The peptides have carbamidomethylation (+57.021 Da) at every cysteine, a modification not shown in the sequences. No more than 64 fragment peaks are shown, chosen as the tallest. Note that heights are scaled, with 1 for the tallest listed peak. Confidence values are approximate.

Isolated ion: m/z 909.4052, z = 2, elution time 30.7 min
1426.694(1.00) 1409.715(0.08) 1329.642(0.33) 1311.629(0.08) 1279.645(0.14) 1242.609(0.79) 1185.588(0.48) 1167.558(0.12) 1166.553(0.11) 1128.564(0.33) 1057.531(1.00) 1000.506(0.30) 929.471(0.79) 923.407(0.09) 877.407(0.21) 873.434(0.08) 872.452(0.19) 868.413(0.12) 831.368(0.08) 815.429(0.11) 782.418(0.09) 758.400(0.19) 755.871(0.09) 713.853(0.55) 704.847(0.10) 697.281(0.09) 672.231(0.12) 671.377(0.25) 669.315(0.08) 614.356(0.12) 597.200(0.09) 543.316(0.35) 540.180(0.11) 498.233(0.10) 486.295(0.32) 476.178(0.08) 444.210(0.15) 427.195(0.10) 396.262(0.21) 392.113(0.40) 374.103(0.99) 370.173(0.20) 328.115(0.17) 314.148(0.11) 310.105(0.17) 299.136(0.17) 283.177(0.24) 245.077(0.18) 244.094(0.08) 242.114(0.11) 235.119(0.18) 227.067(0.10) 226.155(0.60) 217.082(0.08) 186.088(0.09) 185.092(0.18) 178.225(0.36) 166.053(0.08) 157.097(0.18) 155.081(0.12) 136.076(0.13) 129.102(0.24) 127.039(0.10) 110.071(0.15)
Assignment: EDM(ox)PSGGAGAGGGSGAGPKIE - 99%
Modified residues: oxidation on M3
Chemical formula: C72H116N22O31S
Theoretical neutral mass: 1816.7898 Da
Error: +3.3 ppm
Cleavages seen: 16 of 20
Neutral mass: 1816.796 Da
Residues the ladder does not order: E1-D2, P18-E21
Fragment annotation:
mz,ion
155.08,GP internal
157.10,PS-CO internal
185.09,PS internal
186.09,GGA internal
217.08,a2
226.16,PK internal
227.07,b2-H2O
242.11,PSG internal
245.08,b2
283.18,GPK internal
299.14,PSGG internal
328.12,b3-CH4SO
370.17,PSGGA internal
374.10,b3-H2O
392.11,b3
396.26,GPKI internal
427.20,PSGGAG internal
486.30,y4
543.32,y5
614.36,y6
671.38,y7
672.23,b7-H2O
697.28,b8-CH4SO
704.85,y18-H2O++
713.85,y18++
758.40,y8
815.43,y9
872.45,y10
877.41,precursor-CH4SO++
929.47,y11
1000.51,y12
1057.53,y13
1128.56,y14
1185.59,y15
1242.61,y16
1311.63,y17-H2O
1329.64,y17
1426.69,y18

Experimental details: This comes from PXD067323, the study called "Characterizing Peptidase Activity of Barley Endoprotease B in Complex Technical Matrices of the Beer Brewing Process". The study's record names Hordeum vulgare subsp. vulgare and Komagataella phaffii. Protease treatment was omitted before the peptides were measured. Measured on Orbitrap Fusion Lumos (HCD).